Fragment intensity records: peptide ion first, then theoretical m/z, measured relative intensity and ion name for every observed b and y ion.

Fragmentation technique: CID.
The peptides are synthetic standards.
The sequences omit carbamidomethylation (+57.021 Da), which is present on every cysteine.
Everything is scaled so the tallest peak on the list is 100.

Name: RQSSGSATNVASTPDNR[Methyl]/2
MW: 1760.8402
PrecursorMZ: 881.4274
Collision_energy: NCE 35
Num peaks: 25
285.167 1 b_2
303.178 52 y_2
515.257 2 y_4
516.253 1 b_5
603.284 2 b_6
616.305 2 y_5
674.322 3 b_7
703.337 2 y_6
774.374 4 y_7
775.369 2 b_8
803.377 2 y_16²⁺
873.442 16 y_8
889.412 2 b_9
987.485 1 y_9
988.481 6 b_10
1059.518 9 b_11
1146.550 5 b_12
1159.570 1 y_11
1246.602 2 y_12
1247.597 16 b_13
1303.624 2 y_13
1459.677 100 b_15
1477.688 3 y_15
1573.720 5 b_16
1605.746 2 y_16

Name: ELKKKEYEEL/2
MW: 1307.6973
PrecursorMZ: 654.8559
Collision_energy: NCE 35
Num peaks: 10
243.134 17 b_2
524.787 17 b_8²⁺
533.793 42 y_8²⁺
553.250 17 y_4
589.309 100 b_9²⁺
590.335 83 y_9²⁺
627.419 8 b_5
810.388 25 y_6
938.483 33 y_7
1048.567 8 b_8

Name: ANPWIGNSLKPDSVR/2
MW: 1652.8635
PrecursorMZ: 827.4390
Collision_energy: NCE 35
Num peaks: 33
283.140 2 b_3
361.219 18 y_3
407.743 1 y_7²⁺
451.259 2 y_8²⁺
469.219 7 b_4
476.246 1 y_4
508.280 1 y_9²⁺
536.791 2 y_10²⁺
573.299 43 y_5
582.303 9 b_5
589.819 1 b_11²⁺
593.333 6 y_11²⁺
639.325 3 b_6
647.333 1 b_12²⁺
686.373 3 y_12²⁺
690.849 2 b_13²⁺
701.394 11 y_6
734.899 100 y_13²⁺
753.368 11 b_7
791.920 11 y_14²⁺
814.478 9 y_7
901.510 7 y_8
953.484 6 b_9
1015.553 5 y_9
1072.575 44 y_10
1081.579 3 b_10
1178.632 2 b_11
1185.659 13 y_11
1293.659 12 b_12
1371.738 4 y_12
1380.691 1 b_13
1468.791 2 y_13
1479.759 2 b_14

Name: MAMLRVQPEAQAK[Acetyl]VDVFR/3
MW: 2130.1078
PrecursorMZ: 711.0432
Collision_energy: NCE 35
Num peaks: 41
322.187 11 y_2
334.125 1 b_3
403.232 4 y_6²⁺
415.722 3 b_7²⁺
421.256 9 y_3
438.751 6 y_7²⁺
447.209 2 b_4
464.249 2 b_8²⁺
502.780 7 y_8²⁺
528.770 8 b_9²⁺
536.283 28 y_4
538.298 5 y_9²⁺
564.289 19 b_10²⁺
603.311 4 b_5
628.318 32 b_11²⁺
635.351 34 y_5
651.346 100 y_11²⁺
663.836 21 b_12²⁺
702.379 18 b_6
748.889 43 b_13²⁺
764.910 4 y_13²⁺
798.423 31 b_14²⁺
805.457 26 y_6
830.438 56 b_7
842.960 6 y_14²⁺
855.937 9 b_15²⁺
876.494 26 y_7
899.502 7 y_15²⁺
905.471 25 b_16²⁺
927.490 1 b_8
965.022 18 y_16²⁺
979.005 8 b_17²⁺
1000.541 6 y_17²⁺
1004.552 11 y_8
1056.533 5 b_9
1075.589 6 y_9
1127.570 6 b_10
1204.632 2 y_10
1255.629 4 b_11
1301.685 4 y_11
1326.666 2 b_12

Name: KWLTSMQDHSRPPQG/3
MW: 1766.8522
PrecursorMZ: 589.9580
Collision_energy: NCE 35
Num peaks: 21
315.182 1 b_2
389.701 3 y_7²⁺
398.203 9 y_4
428.266 1 b_3
495.739 1 b_8²⁺
511.244 2 y_9²⁺
529.313 2 b_4
554.305 4 y_5
564.269 2 b_9²⁺
576.764 1 y_10²⁺
620.280 6 y_11²⁺
641.337 8 y_6
670.804 20 y_12²⁺
685.835 4 b_11²⁺
727.346 45 y_13²⁺
747.386 1 b_6
778.395 3 y_7
782.888 3 b_13²⁺
820.386 100 y_14²⁺
893.422 2 y_8
990.471 2 b_8

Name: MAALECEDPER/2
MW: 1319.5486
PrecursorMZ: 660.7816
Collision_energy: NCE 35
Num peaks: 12
274.122 18 b_3
387.206 6 b_4
401.214 53 y_3
516.241 41 y_4
559.743 24 y_9²⁺
595.261 12 y_10²⁺
645.284 29 y_5
805.322 100 b_7
920.349 35 b_8
934.357 65 y_7
1047.441 24 y_8
1118.478 24 y_9

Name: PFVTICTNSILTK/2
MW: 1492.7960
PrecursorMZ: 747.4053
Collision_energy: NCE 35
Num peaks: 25
245.128 21 b_2
248.160 4 y_2
344.197 22 b_3
361.245 9 y_3
445.245 13 b_4
474.329 4 y_4
525.287 2 y_9²⁺
558.329 12 b_5
561.361 5 y_5
625.345 3 y_11²⁺
675.404 11 y_6
698.879 3 y_12²⁺
718.359 6 b_6
776.451 21 y_7
819.407 2 b_7
933.450 2 b_8
936.482 100 y_8
1020.482 3 b_9
1049.566 37 y_9
1133.566 6 b_10
1150.614 76 y_10
1246.650 7 b_11
1249.682 39 y_11
1347.698 4 b_12
1396.750 3 y_12

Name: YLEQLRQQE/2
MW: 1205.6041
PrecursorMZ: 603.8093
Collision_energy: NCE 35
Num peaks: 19
276.119 6 y_2
277.155 36 b_2
401.214 1 y_6²⁺
404.178 8 y_3
406.197 17 b_3
465.736 13 y_7²⁺
466.253 12 b_7²⁺
522.278 10 y_8²⁺
530.283 100 b_8²⁺
534.256 16 b_4
560.279 69 y_4
647.340 30 b_5
673.363 36 y_5
801.421 43 y_6
803.441 39 b_6
930.464 66 y_7
931.500 47 b_7
1043.548 3 y_8
1059.558 8 b_8

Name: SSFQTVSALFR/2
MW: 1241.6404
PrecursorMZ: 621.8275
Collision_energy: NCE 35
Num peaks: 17
175.119 2 y_1
322.140 28 b_3
346.708 1 y_6²⁺
397.232 1 y_7²⁺
435.271 23 y_3
450.198 13 b_4
506.309 26 y_4
551.246 16 b_5
578.311 15 y_10²⁺
593.341 100 y_5
650.314 21 b_6
692.409 35 y_6
737.346 8 b_7
793.457 43 y_7
808.384 6 b_8
921.515 26 y_8
1068.584 10 y_9

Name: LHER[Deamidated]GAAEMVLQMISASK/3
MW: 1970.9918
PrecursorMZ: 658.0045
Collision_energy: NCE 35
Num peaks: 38
234.145 8 y_2
251.150 1 b_2
305.182 21 y_3
380.193 1 b_3
382.702 3 y_7²⁺
392.214 77 y_4
433.212 3 b_8²⁺
439.244 8 y_8²⁺
488.778 4 y_9²⁺
498.732 11 b_9²⁺
505.298 26 y_5
537.278 2 b_4
548.266 41 b_10²⁺
554.299 5 y_10²⁺
594.299 2 b_5
604.808 31 b_11²⁺
618.820 4 y_11²⁺
636.339 38 y_6
665.337 1 b_6
668.838 6 b_12²⁺
689.857 1 y_13²⁺
734.358 44 b_13²⁺
736.374 2 b_7
764.397 42 y_7
790.900 98 b_14²⁺
796.910 2 y_15²⁺
834.416 51 b_15²⁺
861.432 7 y_16²⁺
865.416 9 b_8
869.934 32 b_16²⁺
877.481 41 y_8
913.450 100 b_17²⁺
929.961 2 y_17²⁺
976.550 9 y_9
996.457 9 b_9
1095.525 7 b_10
1107.590 2 y_10
1208.609 3 b_11

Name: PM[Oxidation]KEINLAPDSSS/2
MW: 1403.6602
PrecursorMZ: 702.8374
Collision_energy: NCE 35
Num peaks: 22
245.095 2 b_2
280.114 1 y_3
373.190 4 b_3
395.141 1 y_4
421.726 1 b_7²⁺
457.244 5 b_8²⁺
492.194 85 y_5
502.233 3 b_4
563.231 64 y_6
580.793 29 y_11²⁺
606.800 5 b_11²⁺
615.317 15 b_5
650.316 10 b_12²⁺
654.311 2 y_12²⁺
676.315 6 y_7
729.360 6 b_6
790.358 6 y_8
842.444 43 b_7
903.442 2 y_9
913.481 100 b_8
1125.561 3 b_10
1160.579 4 y_11